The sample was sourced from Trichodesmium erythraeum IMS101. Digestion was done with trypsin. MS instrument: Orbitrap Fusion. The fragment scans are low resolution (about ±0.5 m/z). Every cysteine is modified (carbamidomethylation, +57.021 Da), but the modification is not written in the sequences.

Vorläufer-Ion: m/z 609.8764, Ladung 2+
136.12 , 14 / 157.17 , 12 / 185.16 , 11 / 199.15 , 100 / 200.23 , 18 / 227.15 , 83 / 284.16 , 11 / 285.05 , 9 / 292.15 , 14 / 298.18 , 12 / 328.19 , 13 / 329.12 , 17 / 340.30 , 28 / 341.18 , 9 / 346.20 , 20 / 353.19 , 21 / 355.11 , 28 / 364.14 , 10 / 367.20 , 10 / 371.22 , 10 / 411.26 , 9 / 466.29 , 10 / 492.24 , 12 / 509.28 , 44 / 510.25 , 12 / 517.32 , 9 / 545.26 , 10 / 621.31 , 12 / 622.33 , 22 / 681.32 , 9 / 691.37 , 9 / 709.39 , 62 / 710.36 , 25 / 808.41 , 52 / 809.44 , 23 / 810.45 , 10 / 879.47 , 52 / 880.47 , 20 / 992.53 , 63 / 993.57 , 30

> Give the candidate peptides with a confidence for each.
IILAVSIYQAK
Confidence: 99%

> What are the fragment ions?
136.12 -> imm. Y, 199.15 -> a2, 227.15 -> b2, 328.19 -> y3-H2O, 329.12 -> y3-NH3, 340.30 -> b3, 346.20 -> y3, 355.11 -> y6++, 411.26 -> b4, 492.24 -> y4-NH3 or b5-H2O, 509.28 -> y4, 622.33 -> y5, 691.37 -> y6-H2O, 709.39 -> y6, 808.41 -> y7, 809.44 -> y7 iso1, 879.47 -> y8, 880.47 -> y8 iso1, 992.53 -> y9, 993.57 -> y9 iso1

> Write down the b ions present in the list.
b2, b3 and b4.

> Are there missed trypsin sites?
Zero missed sites.

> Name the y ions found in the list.
y3, y4, y5, y6, y7, y8 and y9.

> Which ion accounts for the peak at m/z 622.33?
m/z 622.33 is assigned as y5, that is, the last 5 residues (IYQAK), charge 1+.